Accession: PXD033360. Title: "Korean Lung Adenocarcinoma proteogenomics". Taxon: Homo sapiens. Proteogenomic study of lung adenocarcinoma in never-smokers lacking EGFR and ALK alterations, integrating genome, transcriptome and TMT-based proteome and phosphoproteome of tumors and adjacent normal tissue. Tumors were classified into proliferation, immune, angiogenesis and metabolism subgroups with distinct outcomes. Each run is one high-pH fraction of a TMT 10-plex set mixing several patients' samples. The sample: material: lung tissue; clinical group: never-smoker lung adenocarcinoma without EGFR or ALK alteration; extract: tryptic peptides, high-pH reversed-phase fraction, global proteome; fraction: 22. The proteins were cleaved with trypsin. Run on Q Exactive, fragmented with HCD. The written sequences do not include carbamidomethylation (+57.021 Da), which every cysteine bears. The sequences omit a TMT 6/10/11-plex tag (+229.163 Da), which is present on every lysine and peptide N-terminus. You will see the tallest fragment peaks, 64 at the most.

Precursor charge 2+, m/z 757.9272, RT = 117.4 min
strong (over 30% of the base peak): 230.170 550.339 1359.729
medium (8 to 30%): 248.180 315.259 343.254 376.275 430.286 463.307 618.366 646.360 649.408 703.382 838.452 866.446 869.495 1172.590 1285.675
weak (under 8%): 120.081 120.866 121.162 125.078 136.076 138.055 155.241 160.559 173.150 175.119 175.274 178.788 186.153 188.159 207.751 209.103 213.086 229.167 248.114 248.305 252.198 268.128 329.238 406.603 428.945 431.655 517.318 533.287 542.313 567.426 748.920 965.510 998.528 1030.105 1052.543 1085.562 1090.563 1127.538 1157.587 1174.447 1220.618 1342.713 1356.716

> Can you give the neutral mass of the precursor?
1513.840 Da, the result of (m/z minus 1.00728) times 2.

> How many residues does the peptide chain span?
10 residues long.

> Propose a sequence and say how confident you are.
ISSEGYVSSK (99%)

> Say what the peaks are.
ion	m/z
intact tag	230.170
y3	550.339
y9	1172.590
y1	376.275
b6	866.446
a1	315.259
b1	343.254
b2	430.286
y4	649.408
y6	869.495
b5	703.382
y2	463.307
b4	646.360
a4	618.366
a6	838.452
parent-H2O++	748.920
b7	965.510
b8	1052.543
y7	998.528
y8	1085.562
b3	517.318
Y immonium	136.076

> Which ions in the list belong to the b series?
b1, b2, b3, b4, b5, b6, b7 and b8.